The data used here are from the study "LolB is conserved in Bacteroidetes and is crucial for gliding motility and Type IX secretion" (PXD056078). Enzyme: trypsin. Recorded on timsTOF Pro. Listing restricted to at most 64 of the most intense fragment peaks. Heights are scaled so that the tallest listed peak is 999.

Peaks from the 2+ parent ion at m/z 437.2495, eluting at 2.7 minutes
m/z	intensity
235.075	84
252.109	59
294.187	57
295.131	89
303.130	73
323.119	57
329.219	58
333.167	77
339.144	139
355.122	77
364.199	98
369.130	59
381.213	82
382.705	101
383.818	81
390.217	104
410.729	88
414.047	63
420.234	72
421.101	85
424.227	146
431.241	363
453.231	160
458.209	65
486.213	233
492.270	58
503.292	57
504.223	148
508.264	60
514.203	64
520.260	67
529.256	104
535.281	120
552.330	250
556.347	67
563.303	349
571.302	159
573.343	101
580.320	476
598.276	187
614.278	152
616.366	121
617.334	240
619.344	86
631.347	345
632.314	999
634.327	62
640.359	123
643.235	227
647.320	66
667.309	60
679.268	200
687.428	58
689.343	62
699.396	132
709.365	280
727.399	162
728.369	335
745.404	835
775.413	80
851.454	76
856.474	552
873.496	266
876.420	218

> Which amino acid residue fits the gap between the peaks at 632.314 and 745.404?
They sit 113.090 apart, and that matches leucine or isoleucine (L/I) (residue mass 113.084).

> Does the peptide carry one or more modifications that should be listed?
Nope.

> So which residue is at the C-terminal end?
It is lysine (K).

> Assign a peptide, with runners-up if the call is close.
KISNHFK
Estimated probability: 0.98
Close rivals: none close

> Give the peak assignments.
632.314 y5, 745.404 y6, 580.320 b5, 431.241 y3, 563.303 b5-NH3, 728.369 y6-NH3, 709.365 b6-H2O, 873.496 precursor, 552.330 a5, 486.213 int SNHF, 727.399 b6, 339.144 int SNH, 699.396 a6, 364.199 b6(2+), 329.219 b3, 294.187 y2

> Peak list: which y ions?
y2, y3, y5 and y6.

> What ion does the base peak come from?
The ion observed at m/z 632.314 is y5. It represents the last 5 residues (SNHFK), charge 1+.

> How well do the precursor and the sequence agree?
Against the calculated m/z of 437.2507, the error is -2.7 ppm.

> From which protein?
Outer membrane cobalamin receptor protein (SAMN05444388_102490, A0A1M5JE59), residues 383 to 389.